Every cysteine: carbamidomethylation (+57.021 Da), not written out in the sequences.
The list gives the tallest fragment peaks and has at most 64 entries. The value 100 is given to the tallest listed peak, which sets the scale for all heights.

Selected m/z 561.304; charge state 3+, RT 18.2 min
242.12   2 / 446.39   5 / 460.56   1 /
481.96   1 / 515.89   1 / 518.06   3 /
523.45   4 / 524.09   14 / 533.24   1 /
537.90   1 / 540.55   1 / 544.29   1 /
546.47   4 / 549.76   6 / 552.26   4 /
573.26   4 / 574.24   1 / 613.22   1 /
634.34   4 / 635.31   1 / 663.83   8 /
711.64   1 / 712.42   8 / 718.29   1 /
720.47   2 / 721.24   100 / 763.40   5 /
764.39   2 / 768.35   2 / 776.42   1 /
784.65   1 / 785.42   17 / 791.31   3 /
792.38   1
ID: IKDTDFAKETTALTK
Confidence: 99%
Modifications: none
Bond coverage: 7 of 14
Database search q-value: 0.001
Order not shown by the fragments: I1-K2, T4-D5, T10-K15
Fragment ions: 634.34 y6+ | 763.40 y7+ +E | 446.39 y8++ +K | 663.83 y12++ | 721.24 y13++ +D | 242.12 b2+ +IK | 573.26 b5+ +DTD | 720.47 b6+ +F | 791.31 b7+ +A | 546.47 y10-H2O++ | 574.24 b5+ iso1 | 635.31 y6+ iso1 | 764.39 y7+ iso1 | 792.38 b7+ iso1

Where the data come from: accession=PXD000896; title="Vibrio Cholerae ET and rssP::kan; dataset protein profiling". Sample: Vibrio cholerae. Sample details: strain: N16961 (El Tor O1); material: culture supernatant; genotype: wild type; medium: LB broth; fraction: gel segment 10. The sample was digested using trypsin. The spectra were recorded on LTQ Orbitrap Velos. The fragment scans are low resolution (about ±0.5 m/z).